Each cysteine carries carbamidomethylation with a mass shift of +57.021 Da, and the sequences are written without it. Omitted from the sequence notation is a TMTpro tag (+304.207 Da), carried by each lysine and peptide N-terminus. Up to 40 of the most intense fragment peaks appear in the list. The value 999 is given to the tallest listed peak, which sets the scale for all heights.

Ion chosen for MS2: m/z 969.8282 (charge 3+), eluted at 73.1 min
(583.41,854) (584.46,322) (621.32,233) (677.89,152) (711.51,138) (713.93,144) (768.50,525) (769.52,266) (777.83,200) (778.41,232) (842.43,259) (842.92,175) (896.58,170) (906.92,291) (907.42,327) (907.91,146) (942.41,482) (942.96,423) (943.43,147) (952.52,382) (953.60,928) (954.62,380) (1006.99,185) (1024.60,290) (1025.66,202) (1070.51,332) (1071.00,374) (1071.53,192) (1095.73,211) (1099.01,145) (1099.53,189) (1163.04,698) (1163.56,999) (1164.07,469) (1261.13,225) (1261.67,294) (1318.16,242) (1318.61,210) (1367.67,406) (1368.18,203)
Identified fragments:
583.41,y5+
711.51,y6+ +Q
768.50,y7+ +G
896.58,y8+ +Q
953.60,y9+ +G
1024.60,y10+ +A
1095.73,y11+ +A
621.32,b8++
842.43,b12++
907.42,b13++ +E
942.41,b14++ +A
1071.00,b17++ +AGQ
1099.01,b18++ +G
1163.04,b19++ +Q
1261.13,b21++ +PV
1367.67,b23++ +LV
777.83,b11++ or y15++
584.46,y5+ isotope
769.52,y7+ isotope
954.62,y9+ isotope
1025.66,y10+ isotope
Matches: {"QLAQHDEDLAEEEAAGQGQPVLVR": "confident, 99%"}
Modifications: only the fixed ones; Formula: C117[13C]7H200N34[15N]2O44; Monoisotopic mass: 2906.4695 Da; Intensity explained: 59%; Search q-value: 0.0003; Protein match: MAP kinase-interacting serine/threonine-protein kinase 2 (MKNK2, Q9HBH9); Position in protein: 405-428; Residues the ladder does not order: Q1-D8, L9-E12, P20-V21, L22-V23

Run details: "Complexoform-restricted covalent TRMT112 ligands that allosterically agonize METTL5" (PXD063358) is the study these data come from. Sample origin: Homo sapiens. Conditions of this sample: strain: Ramos; material: cells; extract: streptavidin enrichment of probe-labelled proteins (protein-directed ABPP); method: TMT multiplex, MS3, Orbitrap; multiplexed conditions: DMSO or competitors FWG-1A, FWG-1B, FWG-2A, FWG-2B (50 µM, 3 h) followed by alkyne probes FWG-3A, FWG-3B, FWG-4A, FWG-4B (10 µM, 1 h); fraction: 03. Proteins were subjected to digestion with trypsin. Fragmentation used: CID. Fragment m/z values are accurate only to about 0.5.